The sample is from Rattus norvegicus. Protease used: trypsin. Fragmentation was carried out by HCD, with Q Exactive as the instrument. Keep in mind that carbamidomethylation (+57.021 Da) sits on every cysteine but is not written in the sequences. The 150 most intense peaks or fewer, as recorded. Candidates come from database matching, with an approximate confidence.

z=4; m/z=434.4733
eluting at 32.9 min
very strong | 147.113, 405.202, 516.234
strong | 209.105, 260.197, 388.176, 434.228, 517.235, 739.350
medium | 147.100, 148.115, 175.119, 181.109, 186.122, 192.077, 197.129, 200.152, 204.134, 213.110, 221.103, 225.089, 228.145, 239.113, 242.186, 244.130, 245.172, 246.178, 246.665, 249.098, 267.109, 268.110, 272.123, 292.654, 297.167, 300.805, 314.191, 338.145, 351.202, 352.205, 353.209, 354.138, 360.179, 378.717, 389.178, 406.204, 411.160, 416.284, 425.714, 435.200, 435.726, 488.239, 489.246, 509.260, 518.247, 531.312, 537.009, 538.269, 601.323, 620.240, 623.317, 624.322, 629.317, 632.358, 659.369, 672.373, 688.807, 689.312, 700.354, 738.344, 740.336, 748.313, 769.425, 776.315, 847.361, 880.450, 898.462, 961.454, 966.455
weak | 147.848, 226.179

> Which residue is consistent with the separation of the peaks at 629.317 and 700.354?
Peak-to-peak difference 71.037; matches alanine (A), residue mass 71.037.

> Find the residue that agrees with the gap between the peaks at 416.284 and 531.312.
The gap amounts to 115.028; the matching residue is aspartate (D) at residue mass 115.027.

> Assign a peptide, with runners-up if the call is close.
RACQIAHEHTDGVIK
Match confidence: 0.99

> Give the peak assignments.
  147.113 y1
  260.197 y2
  416.284 y4
  531.312 y5
  632.358 y6
  769.425 y7
  898.462 y8
  228.145 b2
  388.176 b3
  516.234 b4
  629.317 b5
  700.354 b6
  966.455 b8
  688.807 b12²⁺
  738.344 b13²⁺
  242.186 y2-H2O
  880.450 y8-H2O
  509.260 y9-H2O²⁺
  601.323 y11-H2O²⁺
  200.152 a2
  360.179 a3
  488.239 a4
  181.109 int AH-CO
  209.105 int AH
  221.103 int HT-H2O
  239.113 int HT
  249.098 int HE-H2O
  267.109 int HE
  272.123 int DGV
  338.145 int AHE
  354.138 int HTD
  411.160 int HTDG
  148.115 y1 13C
  268.110 int HE 13C
  389.178 b3 13C
  489.246 a4 13C
  517.235 b4 13C
  689.312 b12²⁺ 13C

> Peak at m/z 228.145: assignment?
m/z: 228.145 | Ion: b2 | Description: the first 2 residues (RA), charge 1+

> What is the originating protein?
Cytochrome P450 4A2 (Cyp4a2, P20816), residues 248 to 262; it is shared, with other genes numbering 3.

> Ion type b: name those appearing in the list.
b2, b3, b4, b5, b6, b8, b12 and b13.